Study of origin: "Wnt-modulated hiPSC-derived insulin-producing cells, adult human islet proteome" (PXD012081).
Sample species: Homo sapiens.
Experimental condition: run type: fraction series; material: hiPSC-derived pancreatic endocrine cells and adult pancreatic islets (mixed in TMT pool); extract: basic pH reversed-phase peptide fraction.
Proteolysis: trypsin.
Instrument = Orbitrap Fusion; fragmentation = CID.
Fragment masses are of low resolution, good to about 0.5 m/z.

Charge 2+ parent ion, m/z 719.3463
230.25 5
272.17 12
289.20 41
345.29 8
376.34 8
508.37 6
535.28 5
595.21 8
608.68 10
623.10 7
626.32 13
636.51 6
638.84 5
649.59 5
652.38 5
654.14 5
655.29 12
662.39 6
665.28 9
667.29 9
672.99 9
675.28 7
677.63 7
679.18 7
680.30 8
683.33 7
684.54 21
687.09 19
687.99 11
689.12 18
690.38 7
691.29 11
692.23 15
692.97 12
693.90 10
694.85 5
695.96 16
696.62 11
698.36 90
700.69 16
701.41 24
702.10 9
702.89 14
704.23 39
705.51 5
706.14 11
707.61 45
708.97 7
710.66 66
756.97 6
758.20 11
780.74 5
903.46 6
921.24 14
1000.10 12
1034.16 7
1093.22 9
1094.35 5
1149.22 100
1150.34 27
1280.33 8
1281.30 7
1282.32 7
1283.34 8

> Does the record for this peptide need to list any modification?
Modified: yes (a TMT 6/10/11-plex tag on the N-terminus).

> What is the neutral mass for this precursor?
Mass (neutral) 1436.678 Da, computed as (m/z − 1.00728) × 2.

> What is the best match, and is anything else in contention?
[+229.1629]-DYSYYLDNR (prob. 0.98)

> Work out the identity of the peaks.
y2 289.20 | b1 345.29 | b2 508.37 | b3 595.21 | y5 680.30 | p-H2O^2 710.66 | b4 758.20 | b5-H2O 903.46 | b5 921.24 | y8 1093.22 | y8 iso1 1094.35 | b7 1149.22 | b7 iso1 1150.34

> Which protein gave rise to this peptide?
DNA polymerase iota (POLI, Q9UNA4), residues 620 to 628.

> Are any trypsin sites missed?
There are none.

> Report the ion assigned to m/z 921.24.
m/z 921.24 is labelled b5, which refers to the first 5 residues (DYSYY), charge 1+.

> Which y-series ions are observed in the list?
y2, y5 and y8.